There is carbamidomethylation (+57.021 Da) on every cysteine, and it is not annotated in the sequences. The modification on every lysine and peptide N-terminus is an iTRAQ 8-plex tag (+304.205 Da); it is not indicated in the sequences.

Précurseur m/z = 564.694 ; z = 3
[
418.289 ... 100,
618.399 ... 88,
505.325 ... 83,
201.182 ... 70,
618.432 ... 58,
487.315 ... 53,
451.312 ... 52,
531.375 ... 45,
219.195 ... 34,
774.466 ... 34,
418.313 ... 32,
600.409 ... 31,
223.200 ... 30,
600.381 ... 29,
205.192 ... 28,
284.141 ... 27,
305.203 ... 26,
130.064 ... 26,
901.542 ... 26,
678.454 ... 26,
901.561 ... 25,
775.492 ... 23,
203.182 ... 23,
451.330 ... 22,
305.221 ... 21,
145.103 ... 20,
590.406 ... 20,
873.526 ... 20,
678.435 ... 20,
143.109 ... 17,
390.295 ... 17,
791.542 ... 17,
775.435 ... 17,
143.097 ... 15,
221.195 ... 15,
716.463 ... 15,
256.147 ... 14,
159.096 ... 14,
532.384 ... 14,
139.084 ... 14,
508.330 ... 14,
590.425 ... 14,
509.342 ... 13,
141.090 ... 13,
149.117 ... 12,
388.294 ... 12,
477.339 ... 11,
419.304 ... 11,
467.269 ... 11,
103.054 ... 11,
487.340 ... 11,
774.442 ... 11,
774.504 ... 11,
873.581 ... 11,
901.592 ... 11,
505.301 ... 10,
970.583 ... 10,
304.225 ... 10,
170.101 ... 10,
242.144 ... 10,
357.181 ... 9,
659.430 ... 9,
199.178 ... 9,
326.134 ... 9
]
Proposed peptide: LSLPWLLNK
Match probability: 98%
Other contenders: none close
PTMs: only the fixed ones | Explained intensity: 35% | Bond coverage: 6 of 8
Peak identities:
[
418.289 ... 100 (b1),
618.399 ... 88 (b3),
505.325 ... 83 (b2),
201.182 ... 70 (none),
618.432 ... 58 (none),
487.315 ... 53 (b2-H2O),
451.312 ... 52 (y1),
531.375 ... 45 (none),
219.195 ... 34 (none),
774.466 ... 34 (none),
418.313 ... 32 (none),
600.409 ... 31 (b3-H2O),
223.200 ... 30 (none),
600.381 ... 29 (none),
205.192 ... 28 (none),
284.141 ... 27 (none),
305.203 ... 26 (none),
130.064 ... 26 (none),
901.542 ... 26 (b5),
678.454 ... 26 (y3),
901.561 ... 25 (none),
775.492 ... 23 (none),
203.182 ... 23 (none),
451.330 ... 22 (none),
305.221 ... 21 (none),
145.103 ... 20 (none),
590.406 ... 20 (none),
873.526 ... 20 (none),
678.435 ... 20 (none),
143.109 ... 17 (none),
390.295 ... 17 (a1),
791.542 ... 17 (y4),
775.435 ... 17 (none),
143.097 ... 15 (none),
221.195 ... 15 (none),
716.463 ... 15 (none),
256.147 ... 14 (none),
159.096 ... 14 (none),
532.384 ... 14 (none),
139.084 ... 14 (none),
508.330 ... 14 (none),
590.425 ... 14 (a3),
509.342 ... 13 (none),
141.090 ... 13 (none),
149.117 ... 12 (none),
388.294 ... 12 (none),
477.339 ... 11 (a2),
419.304 ... 11 (none),
467.269 ... 11 (none),
103.054 ... 11 (none),
487.340 ... 11 (none),
774.442 ... 11 (none),
774.504 ... 11 (y4-NH3),
873.581 ... 11 (none),
901.592 ... 11 (none),
505.301 ... 10 (none),
970.583 ... 10 (none),
304.225 ... 10 (none),
170.101 ... 10 (none),
242.144 ... 10 (none),
357.181 ... 9 (none),
659.430 ... 9 (none),
199.178 ... 9 (none),
326.134 ... 9 (none)
]

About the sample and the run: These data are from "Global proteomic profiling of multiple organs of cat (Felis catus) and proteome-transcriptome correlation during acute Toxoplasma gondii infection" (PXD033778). The sample is from Felis catus. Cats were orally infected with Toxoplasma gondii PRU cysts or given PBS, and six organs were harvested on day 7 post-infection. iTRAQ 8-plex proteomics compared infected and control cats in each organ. Proteins were cut into peptides with trypsin. Mass spectrometer used: TripleTOF 5600.